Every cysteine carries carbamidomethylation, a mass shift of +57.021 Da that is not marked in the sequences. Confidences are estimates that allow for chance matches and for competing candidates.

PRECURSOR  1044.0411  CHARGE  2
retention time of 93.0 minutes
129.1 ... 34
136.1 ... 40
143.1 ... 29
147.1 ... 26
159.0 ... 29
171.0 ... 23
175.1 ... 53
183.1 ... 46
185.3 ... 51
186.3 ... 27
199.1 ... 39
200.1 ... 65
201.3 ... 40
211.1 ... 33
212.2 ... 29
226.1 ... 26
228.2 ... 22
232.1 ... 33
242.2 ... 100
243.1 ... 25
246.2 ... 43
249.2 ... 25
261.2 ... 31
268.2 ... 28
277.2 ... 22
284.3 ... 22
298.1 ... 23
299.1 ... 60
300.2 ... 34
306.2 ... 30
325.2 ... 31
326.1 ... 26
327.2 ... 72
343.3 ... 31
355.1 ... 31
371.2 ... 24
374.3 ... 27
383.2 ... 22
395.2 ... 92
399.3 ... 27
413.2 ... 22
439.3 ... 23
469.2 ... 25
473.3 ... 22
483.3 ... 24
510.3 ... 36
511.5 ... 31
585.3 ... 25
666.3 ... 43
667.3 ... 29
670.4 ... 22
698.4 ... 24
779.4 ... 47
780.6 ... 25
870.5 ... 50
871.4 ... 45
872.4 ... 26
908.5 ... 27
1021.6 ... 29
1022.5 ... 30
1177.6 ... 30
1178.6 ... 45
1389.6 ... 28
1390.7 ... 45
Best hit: LAGLQTNPDGVLELGVDYGR (0.99)
PTMs: none | Elemental formula: C91H147N25O31 | Monoisotopic mass: 2086.0695 Da | Precursor mass error: -0.9 ppm | Precursor neutral mass: 2086.068 Da | Order not shown by the fragments: L1-A2, T6-N7, P8-D9, G10-V11, G15-V16
Peak assignments: 136.1 (imm(Y)) | 175.1 (y1) | 185.3 (b2) | 232.1 (y2) | 242.2 (b3) | 327.2 (a4) | 355.1 (b4) | 395.2 (y3) | 483.3 (b5) | 510.3 (y4) | 666.3 (y6) | 670.4 (a7) | 698.4 (b7) | 779.4 (y7) | 780.6 (y7 isotope) | 908.5 (y8) | 1021.6 (y9) | 1177.6 (y11) | 1389.6 (y13)

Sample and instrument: Sample: Salmonella phage SPN3US. Conditions of this sample: material: cells; medium: M9CA medium with glucose. Peptides were generated by digestion with trypsin. Acquisition was done on Orbitrap Fusion Lumos. Fragment tolerance: 0.5 m/z.